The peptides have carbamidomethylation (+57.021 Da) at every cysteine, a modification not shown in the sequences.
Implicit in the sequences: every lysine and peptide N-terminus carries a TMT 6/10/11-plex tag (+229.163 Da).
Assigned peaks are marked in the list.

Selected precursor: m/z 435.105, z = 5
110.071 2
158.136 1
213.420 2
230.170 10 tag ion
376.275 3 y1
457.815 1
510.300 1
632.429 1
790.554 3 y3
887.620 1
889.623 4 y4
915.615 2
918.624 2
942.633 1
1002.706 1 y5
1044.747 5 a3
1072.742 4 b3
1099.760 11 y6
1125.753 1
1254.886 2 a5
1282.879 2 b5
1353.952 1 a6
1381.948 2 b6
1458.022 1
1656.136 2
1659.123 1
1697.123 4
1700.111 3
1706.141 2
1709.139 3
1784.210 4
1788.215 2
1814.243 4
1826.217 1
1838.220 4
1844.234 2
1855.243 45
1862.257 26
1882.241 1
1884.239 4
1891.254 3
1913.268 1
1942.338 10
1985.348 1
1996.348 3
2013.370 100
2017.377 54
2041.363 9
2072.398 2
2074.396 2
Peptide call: QKKPLVGKK [very likely, 90%]
Chemical formula: C87[13C]20H188N19[15N]5O21 | Share of listed intensity explained: 13% | Backbone bonds with an ion: 5 of 8 | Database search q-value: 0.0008 | Stretches of unproven order: Q1-K3, G7-K8

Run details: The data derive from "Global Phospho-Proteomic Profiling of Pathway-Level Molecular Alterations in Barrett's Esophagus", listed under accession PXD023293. The sample derives from Homo sapiens. Experimental condition: material: esophageal biopsy; multiplexed: Barrett's esophagus, paired adjacent normal and non-Barrett's control biopsies. The enzyme used for digestion was trypsin. Data were collected on Q Exactive HF-X. The software merged each recognised isotope cluster into one peak at charge 1.